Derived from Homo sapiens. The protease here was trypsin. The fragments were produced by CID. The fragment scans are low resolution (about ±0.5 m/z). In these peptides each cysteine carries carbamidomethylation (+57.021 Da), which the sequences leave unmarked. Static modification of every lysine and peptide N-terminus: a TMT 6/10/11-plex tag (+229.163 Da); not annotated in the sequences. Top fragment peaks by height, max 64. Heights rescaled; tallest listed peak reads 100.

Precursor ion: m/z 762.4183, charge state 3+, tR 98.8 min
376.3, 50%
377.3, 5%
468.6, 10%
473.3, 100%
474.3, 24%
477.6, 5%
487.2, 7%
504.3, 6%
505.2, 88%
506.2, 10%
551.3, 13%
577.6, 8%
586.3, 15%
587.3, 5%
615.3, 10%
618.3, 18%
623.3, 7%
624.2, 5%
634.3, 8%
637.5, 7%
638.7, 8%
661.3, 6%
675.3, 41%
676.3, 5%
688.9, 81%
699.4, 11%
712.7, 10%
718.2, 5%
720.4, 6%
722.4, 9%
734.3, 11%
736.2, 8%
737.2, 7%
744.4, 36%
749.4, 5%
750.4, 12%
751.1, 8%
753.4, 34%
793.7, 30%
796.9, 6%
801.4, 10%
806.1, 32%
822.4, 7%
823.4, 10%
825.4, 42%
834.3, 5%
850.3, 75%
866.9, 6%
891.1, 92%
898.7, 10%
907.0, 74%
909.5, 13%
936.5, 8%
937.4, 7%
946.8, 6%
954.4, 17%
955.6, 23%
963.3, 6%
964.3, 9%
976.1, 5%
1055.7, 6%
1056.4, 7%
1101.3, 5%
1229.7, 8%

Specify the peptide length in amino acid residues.
Length: 16 residues.

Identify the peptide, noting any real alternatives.
PPANITMFQFFSGIEK (high)

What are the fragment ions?
376.3 is y1, 377.3 is y1 M+1, 487.2 is y2-H2O, 505.2 is y2, 506.2 is y2 M+1, 551.3 is b8++, 615.3 is b9++, 618.3 is y3, 675.3 is y4, 676.3 is y4 M+1, 688.9 is b10++, 722.4 is b5, 753.4 is b11-H2O++, 796.9 is b12-H2O++, 806.1 is b12++, 823.4 is b6, 825.4 is b13-H2O++, 834.3 is b13++, 891.1 is b14++, 909.5 is y6, 936.5 is b7-H2O, 954.4 is b7, 955.6 is b15++, 1056.4 is y7, 1229.7 is b9

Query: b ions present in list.
b5, b6, b7, b8, b9, b10, b12, b13, b14 and b15.